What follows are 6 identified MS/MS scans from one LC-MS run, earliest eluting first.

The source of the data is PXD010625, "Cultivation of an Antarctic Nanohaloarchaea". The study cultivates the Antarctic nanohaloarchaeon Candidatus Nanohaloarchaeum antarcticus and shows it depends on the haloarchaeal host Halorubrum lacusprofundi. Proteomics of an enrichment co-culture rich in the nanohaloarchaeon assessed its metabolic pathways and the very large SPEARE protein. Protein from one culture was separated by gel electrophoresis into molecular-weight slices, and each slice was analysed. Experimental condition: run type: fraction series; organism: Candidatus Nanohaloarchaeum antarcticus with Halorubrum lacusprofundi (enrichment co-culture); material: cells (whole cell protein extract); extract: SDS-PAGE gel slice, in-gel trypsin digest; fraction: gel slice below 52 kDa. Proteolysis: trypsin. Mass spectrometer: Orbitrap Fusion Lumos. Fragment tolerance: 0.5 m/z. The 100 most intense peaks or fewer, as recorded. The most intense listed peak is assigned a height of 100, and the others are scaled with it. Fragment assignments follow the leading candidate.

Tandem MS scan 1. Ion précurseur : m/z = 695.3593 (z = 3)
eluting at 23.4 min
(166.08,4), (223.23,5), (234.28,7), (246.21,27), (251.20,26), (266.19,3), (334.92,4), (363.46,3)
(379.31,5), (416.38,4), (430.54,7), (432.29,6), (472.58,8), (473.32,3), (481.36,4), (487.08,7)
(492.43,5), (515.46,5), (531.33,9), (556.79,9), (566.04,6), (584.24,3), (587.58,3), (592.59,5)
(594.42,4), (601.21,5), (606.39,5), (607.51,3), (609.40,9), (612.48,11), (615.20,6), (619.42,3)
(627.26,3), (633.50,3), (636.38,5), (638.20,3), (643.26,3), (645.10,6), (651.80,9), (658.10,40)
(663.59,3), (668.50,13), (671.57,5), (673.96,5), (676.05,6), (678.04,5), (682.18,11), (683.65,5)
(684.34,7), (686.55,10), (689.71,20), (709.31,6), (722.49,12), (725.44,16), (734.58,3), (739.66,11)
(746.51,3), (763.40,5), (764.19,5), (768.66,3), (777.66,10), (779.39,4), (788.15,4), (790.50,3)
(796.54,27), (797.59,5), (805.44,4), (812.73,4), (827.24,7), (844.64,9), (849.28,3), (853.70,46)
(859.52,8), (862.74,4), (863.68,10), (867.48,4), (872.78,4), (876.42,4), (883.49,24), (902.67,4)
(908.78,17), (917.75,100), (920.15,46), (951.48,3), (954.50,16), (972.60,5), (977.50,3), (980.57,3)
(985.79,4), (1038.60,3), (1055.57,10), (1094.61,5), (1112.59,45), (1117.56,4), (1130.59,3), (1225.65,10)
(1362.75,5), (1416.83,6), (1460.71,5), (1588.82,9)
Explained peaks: y2 246.21 | y4 432.29 | y5 531.33 | y5++ 266.19 | y6 668.50 | y7 725.44 | y8 796.54 | y9 883.49 | y10 954.50 | y11 1055.57 | y12 1112.59 | y12++ 556.79 | y13 1225.65 | y14 1362.75 | y14++ 682.18 | y15++ 739.66 | y17++ 853.70 | y18++ 917.75 | y19+++ 658.10 | b2 251.20 | b3 379.31 | b4 492.43 | b6 722.49 | b7 859.52 | b8 972.60 | b10 1130.59 | b10++ 566.04 | b14 1416.83 | b15++ 777.66 | b18++ 920.15 | y8-NH3 779.39 | y12-H2O 1094.61 | y15-NH3 1460.71 | y17-H2O++ 844.64 | a2 223.23 | precursor-H2O+++ 689.71 | y8 isotope 797.59
What it could be: {"LHKLDDHLGTASAGHVADAR": "very high"}
Mods: none; Matched intensity: 66%; Order not shown by the fragments: A17-D18, A19-R20

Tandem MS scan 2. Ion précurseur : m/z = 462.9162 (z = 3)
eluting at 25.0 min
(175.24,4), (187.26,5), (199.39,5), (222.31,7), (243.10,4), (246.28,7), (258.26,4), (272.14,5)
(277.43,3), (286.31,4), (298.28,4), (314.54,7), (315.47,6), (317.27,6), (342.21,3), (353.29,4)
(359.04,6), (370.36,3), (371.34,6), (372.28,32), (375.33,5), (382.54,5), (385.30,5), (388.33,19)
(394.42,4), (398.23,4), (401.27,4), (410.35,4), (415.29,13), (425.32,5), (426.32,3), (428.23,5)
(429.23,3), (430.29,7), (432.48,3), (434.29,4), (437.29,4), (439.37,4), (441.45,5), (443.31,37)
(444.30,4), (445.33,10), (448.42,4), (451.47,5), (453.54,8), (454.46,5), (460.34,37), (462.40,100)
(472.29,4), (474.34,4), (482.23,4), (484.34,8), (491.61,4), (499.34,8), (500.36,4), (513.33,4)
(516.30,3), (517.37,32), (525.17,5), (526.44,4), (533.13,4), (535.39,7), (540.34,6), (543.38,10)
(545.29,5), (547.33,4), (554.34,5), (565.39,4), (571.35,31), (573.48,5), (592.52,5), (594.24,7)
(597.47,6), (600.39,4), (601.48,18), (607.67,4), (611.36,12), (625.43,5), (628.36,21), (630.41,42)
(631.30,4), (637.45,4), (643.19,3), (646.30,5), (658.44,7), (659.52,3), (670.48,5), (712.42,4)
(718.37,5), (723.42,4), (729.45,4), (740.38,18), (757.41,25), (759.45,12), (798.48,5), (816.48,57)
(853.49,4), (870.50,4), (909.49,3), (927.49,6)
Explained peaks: y2 246.28 | y3 317.27 | y4 388.33 | y5 517.37 | y6 630.41 | y7 759.45 | y8 816.48 | y11++ 565.39 | b2 258.26 | b3 372.28 | b4 443.31 | b4++ 222.31 | b6 628.36 | b7 757.41 | b8 870.50 | y9-NH3 927.49 | b4-H2O 425.32 | b5-NH3 554.34 | b8-NH3 853.49 | a4 415.29 | a5 543.38 | b5 or b11++ 571.35 | b4 isotope 444.30 | y6 isotope 631.30
What it could be: {"RTNAQGELEAAVK": "very high"}
Mods: none; Matched intensity: 43%; Order not shown by the fragments: R1-T2, V12-K13

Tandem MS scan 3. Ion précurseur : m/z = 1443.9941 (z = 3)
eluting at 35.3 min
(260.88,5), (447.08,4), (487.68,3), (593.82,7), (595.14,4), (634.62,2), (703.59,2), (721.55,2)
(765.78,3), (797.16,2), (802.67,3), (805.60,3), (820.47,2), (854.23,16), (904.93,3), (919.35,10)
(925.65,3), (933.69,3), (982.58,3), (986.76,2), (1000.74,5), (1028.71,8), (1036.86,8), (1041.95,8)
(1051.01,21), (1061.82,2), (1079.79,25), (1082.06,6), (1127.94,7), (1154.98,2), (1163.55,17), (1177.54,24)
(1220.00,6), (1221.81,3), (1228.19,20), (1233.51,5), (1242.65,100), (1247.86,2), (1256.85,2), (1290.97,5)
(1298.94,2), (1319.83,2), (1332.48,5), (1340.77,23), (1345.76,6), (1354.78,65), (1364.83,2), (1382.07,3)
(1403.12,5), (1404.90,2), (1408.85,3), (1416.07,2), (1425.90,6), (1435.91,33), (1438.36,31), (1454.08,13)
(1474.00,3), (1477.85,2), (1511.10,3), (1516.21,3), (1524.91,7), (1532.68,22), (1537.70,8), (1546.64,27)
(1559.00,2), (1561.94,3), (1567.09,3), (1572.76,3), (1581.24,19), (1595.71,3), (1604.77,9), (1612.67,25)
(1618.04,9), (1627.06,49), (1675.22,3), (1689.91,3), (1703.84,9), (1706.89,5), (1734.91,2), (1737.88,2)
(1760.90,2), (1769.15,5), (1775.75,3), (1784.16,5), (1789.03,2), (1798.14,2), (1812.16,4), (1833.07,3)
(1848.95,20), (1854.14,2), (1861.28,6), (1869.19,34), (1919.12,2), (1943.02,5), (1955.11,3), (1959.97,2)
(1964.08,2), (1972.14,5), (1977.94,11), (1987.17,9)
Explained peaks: y8 925.65 | y9 982.58 | y10 1079.79 | y12 1425.90 | y16 1848.95 | y17 1977.94 | y28++ 1627.06 | y33++ 1919.12 | b13 1435.91 | b15 1706.89 | b15++ 854.23 | b20++ 1127.94 | b21++ 1177.54 | b27++ 1546.64 | b32++ 1812.16 | b33++ 1869.19 | b34++ 1943.02 | y11-H2O 1221.81 | b15-NH3 1689.91 | precursor-H2O+++ 1438.36
What it could be: {"STFSAIGEEREIDRDEYTPGVEPQPTWC[Carbamidomethyl]PGC[Carbamidomethyl]GDFSVLK": "very high"}
Mods: carbamidomethylation on C28 and carbamidomethylation on C31; Matched intensity: 34%; Order not shown by the fragments: S1-A5, I6-R10, E11-D13, R14-D15, E16-G20, P23-T26, C31-G32, S35-K38

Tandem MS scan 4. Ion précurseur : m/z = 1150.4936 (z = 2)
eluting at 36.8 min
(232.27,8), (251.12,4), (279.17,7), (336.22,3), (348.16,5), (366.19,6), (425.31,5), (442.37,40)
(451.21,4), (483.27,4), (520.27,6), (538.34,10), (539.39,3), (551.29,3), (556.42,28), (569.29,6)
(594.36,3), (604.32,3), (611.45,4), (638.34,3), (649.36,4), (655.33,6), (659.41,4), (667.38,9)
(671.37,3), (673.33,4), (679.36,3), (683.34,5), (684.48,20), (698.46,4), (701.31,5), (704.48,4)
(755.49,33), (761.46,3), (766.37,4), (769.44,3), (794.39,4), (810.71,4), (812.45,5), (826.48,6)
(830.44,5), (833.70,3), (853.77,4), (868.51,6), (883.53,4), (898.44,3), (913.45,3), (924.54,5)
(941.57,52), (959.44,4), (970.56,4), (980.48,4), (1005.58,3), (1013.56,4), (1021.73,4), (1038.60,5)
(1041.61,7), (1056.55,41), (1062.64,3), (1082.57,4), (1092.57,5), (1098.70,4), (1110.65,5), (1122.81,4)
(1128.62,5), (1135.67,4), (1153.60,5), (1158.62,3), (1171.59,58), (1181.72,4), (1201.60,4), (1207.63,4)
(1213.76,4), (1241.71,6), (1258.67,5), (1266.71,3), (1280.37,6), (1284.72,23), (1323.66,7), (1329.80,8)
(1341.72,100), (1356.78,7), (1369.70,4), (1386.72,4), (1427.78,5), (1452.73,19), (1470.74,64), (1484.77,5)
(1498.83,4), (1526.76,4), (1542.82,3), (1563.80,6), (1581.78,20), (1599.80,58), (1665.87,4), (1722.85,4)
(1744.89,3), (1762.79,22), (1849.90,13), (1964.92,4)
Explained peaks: y2 232.27 | y4 442.37 | y5 556.42 | y6 684.48 | y7 755.49 | y8 941.57 | y9 1056.55 | y10 1171.59 | y11 1284.72 | y12 1341.72 | y12++ 671.37 | y13 1470.74 | y14 1599.80 | y15 1762.79 | y16 1849.90 | y17 1964.92 | b3 336.22 | b4 451.21 | b6 701.31 | b7 830.44 | b8 959.44 | y4-NH3 425.31 | y6-NH3 667.38 | y8-NH3 924.54 | y9-H2O 1038.60 | y10-H2O 1153.60 | y11-H2O 1266.71 | y12-H2O 1323.66 | y13-H2O 1452.73 | y14-H2O 1581.78 | y15-H2O 1744.89 | b5-H2O 520.27 | b6-H2O 683.34 | b7-H2O 812.45 | a6 673.33 | b5 or y5-H2O 538.34
What it could be: {"GDYDSYEEGLDDWAQNPLGR": "very high"}
Mods: none; Matched intensity: 72%; Order not shown by the fragments: G1-Y3, P17-L18, G19-R20

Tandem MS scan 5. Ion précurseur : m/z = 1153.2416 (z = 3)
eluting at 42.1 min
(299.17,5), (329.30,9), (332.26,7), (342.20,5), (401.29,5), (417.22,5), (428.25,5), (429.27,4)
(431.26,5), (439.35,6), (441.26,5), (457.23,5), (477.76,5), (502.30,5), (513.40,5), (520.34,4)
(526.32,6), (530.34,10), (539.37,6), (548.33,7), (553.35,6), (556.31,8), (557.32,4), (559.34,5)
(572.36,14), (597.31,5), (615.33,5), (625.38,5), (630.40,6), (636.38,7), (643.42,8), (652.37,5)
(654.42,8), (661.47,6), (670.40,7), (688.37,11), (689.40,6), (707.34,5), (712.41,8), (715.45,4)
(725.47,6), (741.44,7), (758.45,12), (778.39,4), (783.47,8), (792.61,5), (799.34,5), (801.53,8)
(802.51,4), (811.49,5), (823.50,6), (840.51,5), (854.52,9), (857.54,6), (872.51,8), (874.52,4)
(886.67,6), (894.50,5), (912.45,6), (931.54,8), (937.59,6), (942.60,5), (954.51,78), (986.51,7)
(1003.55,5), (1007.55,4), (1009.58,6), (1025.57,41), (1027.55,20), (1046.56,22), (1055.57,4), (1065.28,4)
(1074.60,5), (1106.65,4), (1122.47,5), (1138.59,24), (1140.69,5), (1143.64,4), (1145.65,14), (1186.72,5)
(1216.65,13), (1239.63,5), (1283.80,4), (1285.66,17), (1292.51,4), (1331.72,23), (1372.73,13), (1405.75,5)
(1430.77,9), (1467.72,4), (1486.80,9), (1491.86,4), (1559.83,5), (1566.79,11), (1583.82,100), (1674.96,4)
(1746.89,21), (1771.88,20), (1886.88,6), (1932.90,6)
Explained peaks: y3 329.30 | y5 572.36 | y7 758.45 | y8 857.54 | y9 954.51 | y9++ 477.76 | y10 1025.57 | y10++ 513.40 | y11 1138.59 | y12 1285.66 | y12++ 643.42 | y13 1372.73 | y14 1486.80 | y15 1583.82 | y16 1746.89 | y17 1932.90 | y19++ 1074.60 | y21++ 1145.65 | b7 688.37 | b8 801.53 | b9 872.51 | b13 1239.63 | b19++ 986.51 | y4-NH3 441.26 | y10-H2O 1007.55 | y15-NH3 1566.79 | b8-H2O 783.47 | b9-H2O 854.52 | a12 1140.69 | b7 isotope 689.40 | b8 isotope 802.51
What it could be: {"ETSGLSLLAPQAAANTWYPNSFLAPVADNEPGR": "very high"}
Mods: none; Matched intensity: 52%; Order not shown by the fragments: E1-L7, P10-A12, N15-T16, A27-D28, N29-E30, P31-R33

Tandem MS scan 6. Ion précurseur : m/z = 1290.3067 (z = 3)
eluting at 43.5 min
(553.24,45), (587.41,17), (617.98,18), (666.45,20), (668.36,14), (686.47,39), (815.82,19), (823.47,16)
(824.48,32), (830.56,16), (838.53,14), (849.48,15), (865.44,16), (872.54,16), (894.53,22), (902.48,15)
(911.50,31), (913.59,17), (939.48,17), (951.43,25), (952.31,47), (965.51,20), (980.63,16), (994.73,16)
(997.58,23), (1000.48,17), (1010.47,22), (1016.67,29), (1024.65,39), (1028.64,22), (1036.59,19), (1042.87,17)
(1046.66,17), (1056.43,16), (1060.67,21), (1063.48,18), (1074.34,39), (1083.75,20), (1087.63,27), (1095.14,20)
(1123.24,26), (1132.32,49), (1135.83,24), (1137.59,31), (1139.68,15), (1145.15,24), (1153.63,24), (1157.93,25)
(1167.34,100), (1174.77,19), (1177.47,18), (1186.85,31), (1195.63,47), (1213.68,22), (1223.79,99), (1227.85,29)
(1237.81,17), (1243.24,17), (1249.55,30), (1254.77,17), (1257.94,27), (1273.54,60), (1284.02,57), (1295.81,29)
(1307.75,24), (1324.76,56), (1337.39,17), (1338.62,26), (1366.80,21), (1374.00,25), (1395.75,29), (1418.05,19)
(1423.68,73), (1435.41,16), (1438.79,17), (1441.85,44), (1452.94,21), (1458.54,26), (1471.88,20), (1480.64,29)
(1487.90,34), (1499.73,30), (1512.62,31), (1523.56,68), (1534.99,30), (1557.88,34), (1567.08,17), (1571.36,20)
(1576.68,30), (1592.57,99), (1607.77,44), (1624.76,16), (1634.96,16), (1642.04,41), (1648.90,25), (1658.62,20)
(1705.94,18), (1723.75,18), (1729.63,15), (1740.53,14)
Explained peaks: y5 553.24 | y6 666.45 | y8 824.48 | y9 911.50 | y12 1195.63 | y13 1324.76 | y14 1423.68 | y16 1607.77 | y20++ 1028.64 | y27++ 1452.94 | y30++ 1592.57 | y31++ 1642.04 | y31+++ 1095.14 | b5 587.41 | b6 686.47 | b7 823.47 | b8 894.53 | b9 965.51 | b10 1036.59 | b19++ 1074.34 | b21++ 1167.34 | b22++ 1223.79 | b23++ 1273.54 | b28++ 1523.56 | b29++ 1567.08 | b32++ 1740.53 | b6-H2O 668.36 | y25+++ or y18-H2O++ 902.48 | y10 or b18++ 1024.65 | y32++ or y17-NH3 1705.94
What it could be: {"VMIDKVHAAAEDRTFESFVDAIVEGNLSSAIYGDAK": "very high"}
Mods: none; Matched intensity: 41%; Order not shown by the fragments: V1-K5, E11-E16, S17-V19, G25-L27, G33-K36